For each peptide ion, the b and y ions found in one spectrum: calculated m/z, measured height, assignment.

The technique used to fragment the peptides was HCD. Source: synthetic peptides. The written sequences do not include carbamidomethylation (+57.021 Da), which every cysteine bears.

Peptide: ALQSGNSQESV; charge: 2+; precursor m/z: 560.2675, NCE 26
(205.1183,100) [y2],(915.4166,47) [b9],(118.0863,39) [y1],(185.1284,28) [b2],(313.1870,28) [b3]
(571.2834,20) [b6],(786.3741,18) [b8],(807.3479,18) [y8],(400.2191,15) [b4],(334.1609,13) [y3]
(658.3155,13) [b7],(1002.4487,10) [b10],(549.2515,9) [y5],(462.2195,6) [y4],(935.4065,6) [y9]
(720.3159,4) [y7],(457.2405,3) [b5]

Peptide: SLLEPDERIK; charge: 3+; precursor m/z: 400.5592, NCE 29
(379.2138,100) [y6++],(757.4203,73) [y6],(545.3406,37) [y4],(201.1234,22) [b2],(660.3675,20) [y5]
(147.1128,11) [y1],(273.1739,6) [y4++],(416.2980,6) [y3],(886.4629,5) [y7],(500.2771,4) [y8++]
(314.2074,2) [b3],(330.6874,2) [y5++],(443.7351,2) [y7++],(260.1969,1) [y2]

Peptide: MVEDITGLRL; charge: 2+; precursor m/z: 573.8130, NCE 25
(916.5098,100) [y8],(559.3562,41) [y5],(231.1162,39) [b2],(787.4672,28) [y7],(475.1857,15) [b4]
(458.3085,14) [y4],(1015.5782,14) [y9],(672.4403,13) [y6],(360.1588,8) [b3],(132.1019,7) [y1]
(588.2698,6) [b5],(288.2030,5) [y2],(458.7585,5) [y8++],(689.3174,3) [b6],(401.2871,2) [y3]

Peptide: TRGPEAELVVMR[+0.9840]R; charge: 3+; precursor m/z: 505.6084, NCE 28
(562.3130,100) [y4],(741.3526,87) [b7],(854.4366,68) [b8],(463.2446,49) [y3],(661.3814,48) [y5]
(953.5051,24) [b9],(427.7220,20) [b8++],(612.3100,18) [b6],(371.1799,15) [b7++],(541.2729,14) [b5]
(175.1190,12) [y1],(774.4655,12) [y6],(281.6601,7) [y4++],(332.2041,7) [y2],(315.1775,3) [b3]
(1052.5735,3) [b10],(306.6586,2) [b6++]

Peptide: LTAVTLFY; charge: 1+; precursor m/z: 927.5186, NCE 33
(329.1496,100) [y2],(215.1390,79) [b2],(486.2922,68) [b5],(385.2445,48) [b4],(286.1761,36) [b3]
(599.3763,24) [b6],(746.4447,8) [b7],(182.0812,6) [y1]

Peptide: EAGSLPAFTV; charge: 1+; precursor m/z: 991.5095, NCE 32
(534.2922,100) [y5],(345.1405,26) [b4],(366.2024,15) [y3],(458.2245,11) [b5],(219.1339,7) [y2]
(626.3144,5) [b7],(773.3828,3) [b8]

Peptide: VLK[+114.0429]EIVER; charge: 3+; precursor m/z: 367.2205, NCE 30
(403.2299,100) [y3],(645.3566,66) [y5],(516.3140,52) [y4],(304.1616,46) [y2],(175.1190,40) [y1]
(213.1598,15) [b2],(444.2509,9) [y6++],(584.3402,7) [b4],(455.2976,6) [b3],(887.4945,5) [y6]
(202.1186,4) [y3++],(463.2713,4) [b7++],(500.7929,4) [y7++],(228.1525,2) [b3++],(697.4243,2) [b5]

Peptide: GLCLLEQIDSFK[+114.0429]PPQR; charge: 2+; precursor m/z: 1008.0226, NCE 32
(497.2831,100) [y4],(1088.5483,49) [y8],(331.1435,34) [b3],(1201.6324,33) [y9],(1458.7335,32) [y11]
(973.5214,30) [y7],(1329.6909,28) [y10],(739.4210,19) [y5],(444.2275,14) [b4],(1571.8176,13) [y12]
(557.3116,9) [b5],(886.4894,9) [y6],(686.3542,7) [b6],(400.2303,6) [y3],(175.1190,5) [y1]
(814.4128,5) [b7],(927.4968,5) [b8],(1518.7621,3) [b12],(1684.9017,2) [y13],(171.1128,1) [b2]
(1129.5558,1) [b10],(1276.6241,1) [b11]

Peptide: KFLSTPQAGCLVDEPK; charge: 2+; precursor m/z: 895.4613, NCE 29
(1213.5881,100) [y11],(244.1656,43) [y2],(1401.6678,29) [y13],(577.3344,19) [b5],(607.2977,19) [y11++]
(1546.7570,19) [b14],(147.1128,14) [y1],(831.4138,14) [y15++],(1314.6359,14) [y12],(373.2082,10) [y3]
(389.2547,10) [b3],(488.2351,10) [y4],(917.4397,10) [y8],(988.4768,10) [y9],(1417.7144,10) [b13]
(276.1707,5) [b2],(1302.6875,5) [b12],(1661.8203,5) [y15]

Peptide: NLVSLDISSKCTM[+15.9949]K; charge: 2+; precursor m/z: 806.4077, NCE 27
(1285.6127,100) [y11],(228.1343,99) [b2],(327.2027,78) [b3],(692.8442,70) [y12++],(1085.4966,57) [y9]
(857.3856,49) [y7],(643.3099,38) [y11++],(970.4696,31) [y8],(1384.6810,31) [y12],(1198.5806,24) [y10]
(642.3457,19) [b6],(414.2347,18) [b4],(770.3535,16) [y6],(555.2265,15) [y4],(749.3862,14) [y13++]
(147.1128,9) [y1],(294.1482,8) [y2],(395.1959,8) [y3],(683.3215,8) [y5],(599.7939,6) [y10++]
(755.4298,5) [b7],(485.7384,4) [y8++],(527.3188,4) [b5],(1217.6195,4) [b11],(543.2519,2) [y9++]
(842.4618,2) [b8],(1318.6671,2) [b12]

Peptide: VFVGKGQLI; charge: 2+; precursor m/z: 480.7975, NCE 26
(714.4509,100) [y7],(247.1441,54) [b2],(615.3824,38) [y6],(861.5193,20) [y8],(716.4090,12) [b7]
(829.4930,11) [b8],(132.1019,9) [y1],(245.1860,5) [y2],(346.2125,4) [b3],(431.2633,4) [y8++]
(558.3610,3) [y5],(357.7291,2) [y7++],(358.7081,2) [b7++],(415.2502,2) [b8++]